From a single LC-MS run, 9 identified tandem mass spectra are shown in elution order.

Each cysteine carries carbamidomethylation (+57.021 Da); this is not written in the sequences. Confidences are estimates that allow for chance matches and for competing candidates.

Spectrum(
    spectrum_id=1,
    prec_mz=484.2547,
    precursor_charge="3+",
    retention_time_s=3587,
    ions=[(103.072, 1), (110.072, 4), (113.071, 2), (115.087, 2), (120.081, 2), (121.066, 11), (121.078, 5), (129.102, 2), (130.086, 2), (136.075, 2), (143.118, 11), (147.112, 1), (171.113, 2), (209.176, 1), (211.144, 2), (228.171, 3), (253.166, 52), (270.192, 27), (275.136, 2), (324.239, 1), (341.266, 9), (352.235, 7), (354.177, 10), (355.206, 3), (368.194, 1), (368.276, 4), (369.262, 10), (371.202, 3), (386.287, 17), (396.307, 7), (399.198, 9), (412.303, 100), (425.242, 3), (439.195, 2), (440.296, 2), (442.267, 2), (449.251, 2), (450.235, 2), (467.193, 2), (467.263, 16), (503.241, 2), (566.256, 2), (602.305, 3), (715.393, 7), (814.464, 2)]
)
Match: AVVDDHVLVACPR, 90%
Assignments: y4 503.24; y5 602.31; y6 715.39; y7 814.46; b2 171.11; a2 143.12; imm H 110.07

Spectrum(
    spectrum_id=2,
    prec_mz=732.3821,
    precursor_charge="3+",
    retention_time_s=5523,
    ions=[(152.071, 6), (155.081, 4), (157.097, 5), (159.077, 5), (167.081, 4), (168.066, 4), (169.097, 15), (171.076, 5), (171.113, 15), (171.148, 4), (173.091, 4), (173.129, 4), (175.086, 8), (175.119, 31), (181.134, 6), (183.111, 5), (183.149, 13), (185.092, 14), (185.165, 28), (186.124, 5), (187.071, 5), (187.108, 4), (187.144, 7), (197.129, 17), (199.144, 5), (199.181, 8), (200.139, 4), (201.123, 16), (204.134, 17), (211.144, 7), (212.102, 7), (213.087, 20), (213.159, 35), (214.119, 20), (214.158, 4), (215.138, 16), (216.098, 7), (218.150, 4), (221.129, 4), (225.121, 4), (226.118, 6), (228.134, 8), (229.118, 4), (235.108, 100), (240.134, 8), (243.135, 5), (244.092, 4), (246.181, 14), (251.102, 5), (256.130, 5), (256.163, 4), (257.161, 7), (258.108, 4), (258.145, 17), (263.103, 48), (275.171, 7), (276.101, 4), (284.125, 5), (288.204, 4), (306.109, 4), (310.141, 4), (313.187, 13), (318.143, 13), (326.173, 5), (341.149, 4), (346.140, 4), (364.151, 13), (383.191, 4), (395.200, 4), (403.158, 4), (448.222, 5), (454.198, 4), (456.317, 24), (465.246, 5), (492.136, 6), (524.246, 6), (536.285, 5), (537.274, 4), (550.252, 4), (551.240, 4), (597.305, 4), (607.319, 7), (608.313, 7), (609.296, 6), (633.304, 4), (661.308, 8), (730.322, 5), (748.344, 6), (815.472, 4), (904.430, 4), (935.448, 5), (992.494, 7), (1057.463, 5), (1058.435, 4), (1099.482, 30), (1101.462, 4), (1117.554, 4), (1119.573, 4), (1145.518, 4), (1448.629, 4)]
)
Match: AVSHEHSPPDLEGHFVPLVK, 90%
Assignments: y2 246.18; y4 456.32; b2 171.11; b3 258.15; b4 395.20; b5 524.25; b6 661.31; b7 748.34; b10 1057.46; b3-H2O 240.13; b7-H2O 730.32

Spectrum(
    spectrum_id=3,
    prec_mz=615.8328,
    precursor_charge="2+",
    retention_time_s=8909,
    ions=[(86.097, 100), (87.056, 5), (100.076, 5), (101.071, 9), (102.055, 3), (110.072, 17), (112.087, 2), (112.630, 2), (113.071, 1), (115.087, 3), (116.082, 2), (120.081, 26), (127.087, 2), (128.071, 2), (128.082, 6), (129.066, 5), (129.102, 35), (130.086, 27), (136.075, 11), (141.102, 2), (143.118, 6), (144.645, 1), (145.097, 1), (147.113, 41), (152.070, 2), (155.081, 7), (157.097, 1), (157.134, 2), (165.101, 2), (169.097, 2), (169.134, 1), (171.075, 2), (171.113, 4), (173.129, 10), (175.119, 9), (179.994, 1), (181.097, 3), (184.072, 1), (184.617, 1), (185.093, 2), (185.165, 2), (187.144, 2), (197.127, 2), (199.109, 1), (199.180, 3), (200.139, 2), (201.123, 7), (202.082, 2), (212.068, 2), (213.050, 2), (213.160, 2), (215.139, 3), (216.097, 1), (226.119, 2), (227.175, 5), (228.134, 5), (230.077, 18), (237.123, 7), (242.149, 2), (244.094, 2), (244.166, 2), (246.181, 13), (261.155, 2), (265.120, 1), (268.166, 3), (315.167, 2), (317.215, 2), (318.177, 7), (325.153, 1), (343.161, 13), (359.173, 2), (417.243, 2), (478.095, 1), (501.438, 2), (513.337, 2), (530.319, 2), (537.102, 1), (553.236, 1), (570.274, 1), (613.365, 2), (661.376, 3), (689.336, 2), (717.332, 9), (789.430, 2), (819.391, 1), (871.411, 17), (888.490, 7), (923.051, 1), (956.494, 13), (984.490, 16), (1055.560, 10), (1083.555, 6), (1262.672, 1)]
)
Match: NDIVQMLVGNK, 90%
Assignments: y1 147.11; y2 261.16; y3 318.18; y4 417.24; y6 661.38; y7 789.43; y8 888.49; b2 230.08; b3 343.16; y1-H2O 129.10; y1-NH3 130.09; b2-H2O 212.07; b2-NH3 213.05; b3-H2O 325.15; a1 87.06; a2 202.08; a3 315.17; VG internal 157.10; IV-CO internal 185.17; VQ-CO internal 200.14; IV internal 213.16; VQ internal 228.13; VQM internal 359.17; imm L/I 86.10; imm Q 101.07

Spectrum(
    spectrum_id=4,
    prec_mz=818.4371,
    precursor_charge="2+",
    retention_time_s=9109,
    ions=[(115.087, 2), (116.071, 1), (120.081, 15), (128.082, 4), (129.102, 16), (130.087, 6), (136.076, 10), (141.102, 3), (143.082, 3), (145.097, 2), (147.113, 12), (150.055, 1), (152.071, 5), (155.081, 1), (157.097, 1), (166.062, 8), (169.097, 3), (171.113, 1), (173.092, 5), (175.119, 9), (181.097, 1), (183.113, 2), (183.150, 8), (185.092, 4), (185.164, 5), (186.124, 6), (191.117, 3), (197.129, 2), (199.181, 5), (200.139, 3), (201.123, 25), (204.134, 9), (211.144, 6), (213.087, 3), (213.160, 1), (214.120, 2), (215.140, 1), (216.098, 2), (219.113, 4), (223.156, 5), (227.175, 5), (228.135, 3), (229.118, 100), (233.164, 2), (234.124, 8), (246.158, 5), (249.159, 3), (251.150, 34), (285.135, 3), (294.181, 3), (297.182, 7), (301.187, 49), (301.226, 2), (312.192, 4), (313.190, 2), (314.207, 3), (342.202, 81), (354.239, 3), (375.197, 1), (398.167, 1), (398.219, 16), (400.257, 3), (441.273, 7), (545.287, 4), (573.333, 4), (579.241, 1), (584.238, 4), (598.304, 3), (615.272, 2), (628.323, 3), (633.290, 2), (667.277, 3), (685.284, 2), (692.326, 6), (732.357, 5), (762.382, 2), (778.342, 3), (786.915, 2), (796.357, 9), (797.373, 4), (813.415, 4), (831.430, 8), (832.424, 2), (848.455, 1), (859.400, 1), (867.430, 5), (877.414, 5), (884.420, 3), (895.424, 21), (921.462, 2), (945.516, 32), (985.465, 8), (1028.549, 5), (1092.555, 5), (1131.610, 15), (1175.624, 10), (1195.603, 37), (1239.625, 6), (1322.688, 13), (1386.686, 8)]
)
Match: DLLVPLTSSM[+15.9949]YVPGK, 99%
Assignments: y1 147.11; y2 204.13; y3 301.19; y4 400.26; y8 884.42; y9 985.47; y11 1195.60; y11++ 598.30; b2 229.12; b3 342.20; b4 441.27; y1-H2O 129.10; y1-NH3 130.09; y2-H2O 186.12; y9-CH4SO 921.46; y11-CH4SO 1131.61; a2 201.12; a3 314.21; PG internal 155.08; PL-CO internal 183.15; LV-CO internal 185.16; VP internal 197.13; LL-CO internal 199.18; PL internal 211.14; LV internal 213.16; LT internal 215.14; LL internal 227.18; PLT-H2O internal 294.18; PLT internal 312.19; PLTSSM[+15.9949] internal 633.29; imm Y 136.08

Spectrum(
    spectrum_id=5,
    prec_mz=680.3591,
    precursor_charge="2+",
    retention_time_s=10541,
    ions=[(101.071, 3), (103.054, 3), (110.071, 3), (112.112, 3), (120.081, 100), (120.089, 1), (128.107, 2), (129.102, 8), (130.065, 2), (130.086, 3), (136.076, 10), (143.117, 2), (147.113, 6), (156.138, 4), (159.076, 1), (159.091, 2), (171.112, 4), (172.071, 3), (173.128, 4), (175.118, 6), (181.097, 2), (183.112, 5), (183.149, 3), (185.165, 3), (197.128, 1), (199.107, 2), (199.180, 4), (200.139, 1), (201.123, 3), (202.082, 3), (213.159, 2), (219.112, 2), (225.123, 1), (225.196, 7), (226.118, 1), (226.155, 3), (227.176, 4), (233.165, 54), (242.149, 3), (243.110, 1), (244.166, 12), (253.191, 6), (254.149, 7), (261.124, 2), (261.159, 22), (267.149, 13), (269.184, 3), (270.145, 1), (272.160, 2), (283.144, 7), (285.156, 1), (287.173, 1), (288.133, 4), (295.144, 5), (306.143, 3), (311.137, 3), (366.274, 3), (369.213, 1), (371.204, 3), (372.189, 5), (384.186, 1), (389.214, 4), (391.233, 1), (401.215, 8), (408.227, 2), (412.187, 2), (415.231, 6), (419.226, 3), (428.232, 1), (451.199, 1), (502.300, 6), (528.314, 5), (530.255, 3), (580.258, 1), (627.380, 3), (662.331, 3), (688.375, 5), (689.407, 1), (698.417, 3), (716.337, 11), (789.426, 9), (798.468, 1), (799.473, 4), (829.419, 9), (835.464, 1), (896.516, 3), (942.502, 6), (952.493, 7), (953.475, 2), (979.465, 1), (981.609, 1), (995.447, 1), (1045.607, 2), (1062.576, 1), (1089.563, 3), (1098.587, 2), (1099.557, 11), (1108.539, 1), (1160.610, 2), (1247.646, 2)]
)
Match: FIFYTWLQNK, 99%
Assignments: y1 147.11; y3 389.21; y4 502.30; y5 688.38; y6 789.43; y7 952.49; b2 261.16; b3 408.23; b8 1099.56; y1-H2O 129.10; y1-NH3 130.09; y3-H2O 371.20; y3-NH3 372.19; a2 233.17; LQ internal 242.15; QN internal 243.11; FY-CO internal 283.14; TW internal 288.13; FY internal 311.14; TWL internal 401.22; FYT internal 412.19; WLQ internal 428.23; YTW internal 451.20; imm Q 101.07; imm F 120.08; imm Y 136.08; imm W 159.09

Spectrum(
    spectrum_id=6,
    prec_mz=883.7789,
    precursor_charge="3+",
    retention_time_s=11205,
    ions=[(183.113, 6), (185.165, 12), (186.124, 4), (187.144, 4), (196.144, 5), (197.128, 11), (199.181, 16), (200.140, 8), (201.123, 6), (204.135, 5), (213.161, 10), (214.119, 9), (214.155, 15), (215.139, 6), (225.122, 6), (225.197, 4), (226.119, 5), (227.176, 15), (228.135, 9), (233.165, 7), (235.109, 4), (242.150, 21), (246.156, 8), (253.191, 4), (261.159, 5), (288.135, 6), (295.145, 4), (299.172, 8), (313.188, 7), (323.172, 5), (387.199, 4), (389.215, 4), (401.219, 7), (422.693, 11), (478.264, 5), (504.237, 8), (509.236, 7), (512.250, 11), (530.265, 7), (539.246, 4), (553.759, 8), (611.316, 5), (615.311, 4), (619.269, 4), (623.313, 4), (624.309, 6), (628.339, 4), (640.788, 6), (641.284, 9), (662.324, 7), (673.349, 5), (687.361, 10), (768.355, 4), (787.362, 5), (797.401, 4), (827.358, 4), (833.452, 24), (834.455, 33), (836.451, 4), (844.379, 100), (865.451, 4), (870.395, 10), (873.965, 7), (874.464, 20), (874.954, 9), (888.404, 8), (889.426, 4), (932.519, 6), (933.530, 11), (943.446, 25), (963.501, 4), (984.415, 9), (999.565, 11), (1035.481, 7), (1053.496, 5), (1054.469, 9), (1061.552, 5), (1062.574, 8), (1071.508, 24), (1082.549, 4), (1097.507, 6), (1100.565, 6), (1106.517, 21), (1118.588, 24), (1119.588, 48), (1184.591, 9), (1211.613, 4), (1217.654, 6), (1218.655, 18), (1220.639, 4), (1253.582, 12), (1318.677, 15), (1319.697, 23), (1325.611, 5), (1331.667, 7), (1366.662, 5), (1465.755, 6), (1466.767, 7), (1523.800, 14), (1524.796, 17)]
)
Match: VLPPQATEYTFAFIQVPQDEEAR, 99%
Assignments: y2 246.16; y4 504.24; y5 619.27; y7 844.38; y7++ 422.69; y8 943.45; y9 1071.51; y10 1184.59; y11 1331.67; b2 213.16; b8 836.45; b10 1100.57; b12 1318.68; b13 1465.76; y7-NH3 827.36; y9-H2O 1053.50; y9-NH3 1054.47; b10-H2O 1082.55; a2 185.17; PPQ internal 323.17; b13 isotope 1466.77
Probably mixed in: QLGFTVGEVPISFVDR, charge 2, m/z 882.47; its peaks: b2 242.15; b3 299.17; y3 389.22; y5 623.31; y7 833.45; y8 932.52; y10 1118.59; y11 1217.65

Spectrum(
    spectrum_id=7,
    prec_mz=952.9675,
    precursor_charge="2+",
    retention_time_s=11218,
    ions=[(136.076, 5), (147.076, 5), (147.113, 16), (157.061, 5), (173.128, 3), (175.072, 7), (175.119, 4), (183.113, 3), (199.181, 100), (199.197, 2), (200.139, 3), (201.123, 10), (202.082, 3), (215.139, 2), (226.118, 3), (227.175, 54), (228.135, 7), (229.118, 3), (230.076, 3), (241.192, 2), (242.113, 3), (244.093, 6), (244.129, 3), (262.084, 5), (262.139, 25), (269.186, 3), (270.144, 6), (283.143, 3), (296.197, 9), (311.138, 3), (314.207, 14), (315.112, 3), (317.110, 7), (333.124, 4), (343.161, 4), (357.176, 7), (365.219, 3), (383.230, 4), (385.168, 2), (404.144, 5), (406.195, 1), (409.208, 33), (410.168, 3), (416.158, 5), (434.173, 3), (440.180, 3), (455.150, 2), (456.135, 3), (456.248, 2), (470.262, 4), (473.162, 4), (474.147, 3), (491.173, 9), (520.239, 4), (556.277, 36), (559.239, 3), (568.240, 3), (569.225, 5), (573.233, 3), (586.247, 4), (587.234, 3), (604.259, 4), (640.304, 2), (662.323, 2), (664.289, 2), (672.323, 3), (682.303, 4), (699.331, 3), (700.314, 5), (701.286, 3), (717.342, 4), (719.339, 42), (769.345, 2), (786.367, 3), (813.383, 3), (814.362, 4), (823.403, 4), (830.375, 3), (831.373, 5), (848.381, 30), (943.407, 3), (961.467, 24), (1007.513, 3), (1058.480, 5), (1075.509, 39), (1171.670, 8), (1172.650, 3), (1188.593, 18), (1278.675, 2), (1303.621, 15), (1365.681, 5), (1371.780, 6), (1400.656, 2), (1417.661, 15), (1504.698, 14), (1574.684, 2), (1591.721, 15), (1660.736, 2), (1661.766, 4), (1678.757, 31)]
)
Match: LLSSSNDLNLEYFFDK, 99%
Assignments: y1 147.11; y2 262.14; y3 409.21; y4 556.28; y5 719.34; y6 848.38; y7 961.47; y8 1075.51; y9 1188.59; y10 1303.62; y11 1417.66; y12 1504.70; y13 1591.72; y14 1678.76; b2 227.18; b3 314.21; b7 717.34; y2-H2O 244.13; y6-H2O 830.38; y8-NH3 1058.48; y14-H2O 1660.74; y14-NH3++ 831.37; b3-H2O 296.20; b4-H2O 383.23; b5-H2O 470.26; b7-H2O 699.33; b7-NH3 700.31; a2 199.18; SS-CO internal 147.08; SS-H2O internal 157.06; LS-CO internal 173.13; SS internal 175.07; LS-H2O internal 183.11; LN-CO internal 200.14; LS internal 201.12; SN internal 202.08; LN internal 228.14; DL internal 229.12; ND internal 230.08; YF-CO internal 283.14; YF internal 311.14; SND internal 317.11; NDL internal 343.16; NLE internal 357.18; SSND internal 404.14; LEY internal 406.20; FFD internal 410.17; EYF internal 440.18; DLNL internal 456.25; NLEY internal 520.24; YFFD internal 573.23; imm Y 136.08

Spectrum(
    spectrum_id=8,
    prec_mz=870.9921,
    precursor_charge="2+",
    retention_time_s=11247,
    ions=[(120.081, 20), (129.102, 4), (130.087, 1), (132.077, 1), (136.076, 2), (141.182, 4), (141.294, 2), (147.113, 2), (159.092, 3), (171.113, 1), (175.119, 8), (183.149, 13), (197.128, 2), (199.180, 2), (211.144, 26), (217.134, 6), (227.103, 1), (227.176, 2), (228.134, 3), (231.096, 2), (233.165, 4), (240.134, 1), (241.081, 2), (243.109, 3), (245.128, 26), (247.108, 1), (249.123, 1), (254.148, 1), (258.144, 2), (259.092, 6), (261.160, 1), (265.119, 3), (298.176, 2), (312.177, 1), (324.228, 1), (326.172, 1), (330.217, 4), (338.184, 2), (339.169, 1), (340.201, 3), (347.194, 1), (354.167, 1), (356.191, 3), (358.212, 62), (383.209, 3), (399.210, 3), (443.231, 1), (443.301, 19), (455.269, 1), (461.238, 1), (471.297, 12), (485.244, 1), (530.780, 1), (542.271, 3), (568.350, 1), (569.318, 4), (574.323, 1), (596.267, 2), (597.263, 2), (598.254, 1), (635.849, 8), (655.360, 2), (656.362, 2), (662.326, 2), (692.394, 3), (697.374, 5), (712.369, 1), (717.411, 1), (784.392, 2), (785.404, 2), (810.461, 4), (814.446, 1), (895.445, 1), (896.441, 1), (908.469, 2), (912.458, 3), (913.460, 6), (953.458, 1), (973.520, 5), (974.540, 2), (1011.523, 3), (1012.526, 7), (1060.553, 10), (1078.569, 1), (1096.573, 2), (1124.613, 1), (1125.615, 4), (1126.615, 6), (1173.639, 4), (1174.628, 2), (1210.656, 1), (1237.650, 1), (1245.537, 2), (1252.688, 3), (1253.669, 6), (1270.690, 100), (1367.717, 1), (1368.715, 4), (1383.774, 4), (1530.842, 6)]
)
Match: LPFIPLSYIQGLSHR, 99%
Assignments: y1 175.12; y2 312.18; y3 399.21; y5 569.32; y6 697.37; y7 810.46; y8 973.52; y9 1060.55; y9++ 530.78; y10 1173.64; y11 1270.69; y11++ 635.85; y12 1383.77; y12++ 692.39; y13 1530.84; y14++ 814.45; b2 211.14; b3 358.21; b4 471.30; b5 568.35; y11-H2O 1252.69; y11-NH3 1253.67; b3-H2O 340.20; a2 183.15; a3 330.22; a4 443.30; GL internal 171.11; PF-CO internal 217.13; FI-CO internal 233.17; GLS-H2O internal 240.13; PF internal 245.13; GLS internal 258.14; FI internal 261.16; PLS internal 298.18; IPL internal 324.23; LSH internal 338.18; PFIP internal 455.27; PLSY internal 461.24; PLSYI internal 574.32; imm F 120.08; imm Y 136.08

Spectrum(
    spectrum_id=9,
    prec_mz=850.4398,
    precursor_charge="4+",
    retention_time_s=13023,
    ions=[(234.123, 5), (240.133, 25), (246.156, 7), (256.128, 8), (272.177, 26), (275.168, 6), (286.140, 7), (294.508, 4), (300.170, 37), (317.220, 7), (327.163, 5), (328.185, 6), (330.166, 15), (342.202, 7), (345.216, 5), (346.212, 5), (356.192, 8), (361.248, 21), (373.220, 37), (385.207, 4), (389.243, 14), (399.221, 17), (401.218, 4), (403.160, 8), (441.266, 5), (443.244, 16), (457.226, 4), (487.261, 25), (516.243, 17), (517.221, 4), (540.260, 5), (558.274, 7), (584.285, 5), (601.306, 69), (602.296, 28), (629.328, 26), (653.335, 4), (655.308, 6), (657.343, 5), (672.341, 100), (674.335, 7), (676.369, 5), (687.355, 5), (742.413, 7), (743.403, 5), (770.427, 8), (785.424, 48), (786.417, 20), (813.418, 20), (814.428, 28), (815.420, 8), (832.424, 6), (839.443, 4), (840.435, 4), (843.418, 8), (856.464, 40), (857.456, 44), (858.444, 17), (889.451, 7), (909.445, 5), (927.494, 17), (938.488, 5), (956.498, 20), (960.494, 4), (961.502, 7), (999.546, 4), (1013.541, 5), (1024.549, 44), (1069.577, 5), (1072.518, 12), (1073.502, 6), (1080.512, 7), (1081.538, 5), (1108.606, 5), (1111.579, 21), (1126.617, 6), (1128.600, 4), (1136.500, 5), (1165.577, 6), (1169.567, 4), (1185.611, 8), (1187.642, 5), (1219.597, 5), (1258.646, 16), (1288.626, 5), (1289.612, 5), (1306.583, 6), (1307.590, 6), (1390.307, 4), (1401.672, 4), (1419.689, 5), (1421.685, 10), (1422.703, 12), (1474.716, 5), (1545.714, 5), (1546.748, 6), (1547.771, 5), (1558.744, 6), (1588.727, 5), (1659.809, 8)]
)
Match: IWTDLLDVLGIDASNLTHYFSPAAIANNPTR, 99%
Assignments: y3 373.22; y4 487.26; y5 601.31; y6 672.34; y7 785.42; y8 856.46; y9 927.49; y10 1024.55; y11 1111.58; y12 1258.65; y15 1659.81; y20++ 1080.51; y22++ 1165.58; b2 300.17; b3 401.22; b4 516.24; b5 629.33; b6 742.41; b8 956.50; b9 1069.58; b10 1126.62; y3-NH3 356.19; y5-NH3 584.29; y6-NH3 655.31; b7-H2O 839.44; b8-H2O 938.49; b10-H2O 1108.61; a2 272.18; PAA internal 240.13; SPA internal 256.13; GID internal 286.14; SPAA internal 327.16; LDV internal 328.19; TDL internal 330.17; DLL internal 342.20; DVLG internal 385.21; LGID internal 399.22; WTD internal 403.16; DLLD internal 457.23

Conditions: Sample: Taeniopygia guttata. Experimental condition: run type: fraction series; extract: RIPA buffer protein extract, SDS-PAGE in-gel tryptic digest. The digestion used trypsin. How were the spectra acquired? On Q Exactive, using HCD.